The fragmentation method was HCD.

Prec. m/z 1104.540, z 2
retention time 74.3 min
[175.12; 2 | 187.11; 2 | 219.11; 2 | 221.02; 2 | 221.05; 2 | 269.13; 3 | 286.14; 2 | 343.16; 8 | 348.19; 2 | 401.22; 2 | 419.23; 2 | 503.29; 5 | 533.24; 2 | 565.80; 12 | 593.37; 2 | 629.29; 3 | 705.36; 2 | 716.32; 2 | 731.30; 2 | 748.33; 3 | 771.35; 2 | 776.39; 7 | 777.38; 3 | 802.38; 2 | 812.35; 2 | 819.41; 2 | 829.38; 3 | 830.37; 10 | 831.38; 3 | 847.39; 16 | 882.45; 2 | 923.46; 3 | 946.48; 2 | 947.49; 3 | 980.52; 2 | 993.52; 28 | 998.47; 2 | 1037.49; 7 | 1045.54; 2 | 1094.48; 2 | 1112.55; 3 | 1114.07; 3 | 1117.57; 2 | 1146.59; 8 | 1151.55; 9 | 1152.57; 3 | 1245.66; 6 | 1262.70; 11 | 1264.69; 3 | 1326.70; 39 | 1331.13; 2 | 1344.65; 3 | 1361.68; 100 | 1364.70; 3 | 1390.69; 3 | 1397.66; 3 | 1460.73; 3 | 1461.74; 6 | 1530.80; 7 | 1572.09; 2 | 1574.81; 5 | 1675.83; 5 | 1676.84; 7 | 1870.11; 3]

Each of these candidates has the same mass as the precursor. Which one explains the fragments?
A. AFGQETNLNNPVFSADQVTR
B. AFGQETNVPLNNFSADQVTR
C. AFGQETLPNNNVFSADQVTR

B = AFGQETNVPLNNFSADQVTR. Ion types: b and y; matched: 10 for A, 14 for B and 8 for C.

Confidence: 0.99
Ion assignments:
mz,ion
175.12,y1
219.11,b2
343.16,internal DQV
503.29,y4
533.24,b5
731.30,b7-NH3
748.33,b7
776.39,y7
829.38,b8-H2O
830.37,b8-NH3
847.39,b8
923.46,y8
1037.49,y9
1151.55,y10
1344.65,y12-NH3
1361.68,y12
1460.73,y13
1574.81,y14
1675.83,y15
1676.84,y15 M+1